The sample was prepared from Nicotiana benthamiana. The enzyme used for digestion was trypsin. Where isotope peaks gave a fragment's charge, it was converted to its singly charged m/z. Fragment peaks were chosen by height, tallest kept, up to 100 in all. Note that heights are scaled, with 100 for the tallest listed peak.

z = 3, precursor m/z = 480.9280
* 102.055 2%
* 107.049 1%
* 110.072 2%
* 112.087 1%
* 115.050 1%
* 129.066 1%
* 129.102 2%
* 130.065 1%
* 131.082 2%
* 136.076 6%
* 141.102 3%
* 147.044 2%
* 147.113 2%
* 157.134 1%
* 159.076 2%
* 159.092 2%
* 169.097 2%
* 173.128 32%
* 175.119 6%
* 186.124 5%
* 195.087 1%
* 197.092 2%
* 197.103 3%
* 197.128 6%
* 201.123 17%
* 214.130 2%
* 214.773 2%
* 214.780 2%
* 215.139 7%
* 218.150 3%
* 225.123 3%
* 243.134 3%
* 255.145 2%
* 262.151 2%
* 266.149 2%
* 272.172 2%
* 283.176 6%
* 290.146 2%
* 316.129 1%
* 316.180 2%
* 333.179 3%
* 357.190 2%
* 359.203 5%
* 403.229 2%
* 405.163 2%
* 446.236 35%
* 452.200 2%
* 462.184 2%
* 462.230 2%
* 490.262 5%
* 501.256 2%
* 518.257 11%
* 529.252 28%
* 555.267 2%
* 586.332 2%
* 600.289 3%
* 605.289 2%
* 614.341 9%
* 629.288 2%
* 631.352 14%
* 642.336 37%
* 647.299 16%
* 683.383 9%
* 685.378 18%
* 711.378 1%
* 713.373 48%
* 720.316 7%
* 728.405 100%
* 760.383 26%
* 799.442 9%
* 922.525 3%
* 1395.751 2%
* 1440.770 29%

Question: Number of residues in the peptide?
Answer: 12 amino acid residues.

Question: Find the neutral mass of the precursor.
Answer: (m/z − 1.00728) × 3 = 1439.762 Da.

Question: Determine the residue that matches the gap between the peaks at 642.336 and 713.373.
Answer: Here the gap is 71.037, a match for alanine (A) with its residue mass of 71.037.

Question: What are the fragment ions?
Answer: 175.119: y1 +R | 272.172: y2 +P | 359.203: y3 +S | 446.236: y4 +S | 631.352: y5 +K[Carbamidomethyl] | 316.180: y5 2+ | 728.405: y6 +P | 799.442: y7 +A | 214.130: b2 +GR | 529.252: b4 +WE | 642.336: b5 +L | 713.373: b6 +A | 357.190: b6 2+ | 255.145: y2-NH3 | 711.378: y6-NH3 | 197.103: b2-NH3 | 501.256: a4 | 614.341: a5 | 685.378: a6 | 1440.770: prec | 141.102: int(AP-CO) | 169.097: int(AP) | 215.139: int(EL-CO) | 225.123: int(EL-H2O) | 243.134: int(EL) | 283.176: int(PK[Carbamidomethyl]) | 316.129: int(WE) | 102.055: immonium E | 112.087: immonium R-NH3 | 159.092: immonium W

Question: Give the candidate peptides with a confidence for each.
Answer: GRWELAPK[Carbamidomethyl]SSPR (prob. 90%)